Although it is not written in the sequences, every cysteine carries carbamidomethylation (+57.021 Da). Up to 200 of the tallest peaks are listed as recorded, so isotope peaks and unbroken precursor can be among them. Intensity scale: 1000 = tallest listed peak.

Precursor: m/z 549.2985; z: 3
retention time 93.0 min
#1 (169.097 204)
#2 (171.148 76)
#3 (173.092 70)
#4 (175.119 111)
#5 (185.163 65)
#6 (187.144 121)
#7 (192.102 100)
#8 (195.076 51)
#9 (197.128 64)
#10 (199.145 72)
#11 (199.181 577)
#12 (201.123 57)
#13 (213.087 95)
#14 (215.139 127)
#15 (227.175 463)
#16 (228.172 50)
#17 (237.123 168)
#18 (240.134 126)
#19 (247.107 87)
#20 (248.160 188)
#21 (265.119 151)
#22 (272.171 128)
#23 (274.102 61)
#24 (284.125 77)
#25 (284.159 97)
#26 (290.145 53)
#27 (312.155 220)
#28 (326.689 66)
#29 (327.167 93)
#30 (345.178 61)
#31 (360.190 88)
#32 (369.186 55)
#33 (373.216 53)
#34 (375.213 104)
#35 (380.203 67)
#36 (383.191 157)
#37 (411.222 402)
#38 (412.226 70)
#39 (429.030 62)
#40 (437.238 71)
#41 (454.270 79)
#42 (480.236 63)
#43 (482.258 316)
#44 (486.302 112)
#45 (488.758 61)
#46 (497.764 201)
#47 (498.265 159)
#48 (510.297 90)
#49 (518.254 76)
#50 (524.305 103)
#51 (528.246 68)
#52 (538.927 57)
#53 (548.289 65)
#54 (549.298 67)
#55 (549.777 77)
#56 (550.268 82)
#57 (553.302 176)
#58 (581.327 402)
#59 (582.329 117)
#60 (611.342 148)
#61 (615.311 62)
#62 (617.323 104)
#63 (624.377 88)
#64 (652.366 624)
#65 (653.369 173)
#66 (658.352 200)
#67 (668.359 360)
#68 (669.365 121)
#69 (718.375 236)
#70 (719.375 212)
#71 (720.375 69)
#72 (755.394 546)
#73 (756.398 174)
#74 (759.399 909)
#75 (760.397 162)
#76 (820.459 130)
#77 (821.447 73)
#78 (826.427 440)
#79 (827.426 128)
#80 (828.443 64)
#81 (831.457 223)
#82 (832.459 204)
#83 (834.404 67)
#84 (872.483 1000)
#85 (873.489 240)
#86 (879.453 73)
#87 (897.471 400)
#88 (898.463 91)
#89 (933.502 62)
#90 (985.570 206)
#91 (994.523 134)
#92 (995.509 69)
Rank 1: APDVVVAPAASGSLYTK, 99%
Share of listed intensity explained: 43% | Cleavages seen: 14 of 16 | Species: Aquifex aeolicus | Observed mass: 1644.874 Da | Order not shown by the fragments: A1-P2, T16-K17
Fragment ions: 169.097 [b2+] | 240.134 [int(APA)] | 248.160 [y2+] | 284.125 [b3+] | 312.155 [int(PDV)] | 327.167 [int(PAAS)] | 345.178 [int(SGSL)] | 383.191 [b4+] | 411.222 [y3+] | 412.226 [y3+ iso1] | 482.258 [b5+] | 488.758 [y10-H2O++] | 497.764 [y10++] | 498.265 [y10++ iso1] | 524.305 [y4+] | 549.298 [parent+++] | 581.327 [b6+] | 582.329 [b6+ iso1] | 611.342 [y5+] | 652.366 [b7+] | 653.369 [b7+ iso1] | 668.359 [y6+] | 669.365 [y6+ iso1] | 755.394 [y7+] | 756.398 [y7+ iso1] | 820.459 [b9+] | 826.427 [y8+] | 827.426 [y8+ iso1] | 879.453 [y9-H2O+] | 897.471 [y9+] | 994.523 [y10+]

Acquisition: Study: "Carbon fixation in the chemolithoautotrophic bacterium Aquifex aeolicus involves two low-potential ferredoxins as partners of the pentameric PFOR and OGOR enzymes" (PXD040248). Sample from Aquifex aeolicus. Sample details: strain: VF5; material: cells; medium: SME mineral medium with H2/CO2 and thiosulfate; time: late exponential phase; extract: soluble fraction. Proteins were subjected to digestion with trypsin. Recorded with HCD fragmentation (instrument: Q Exactive).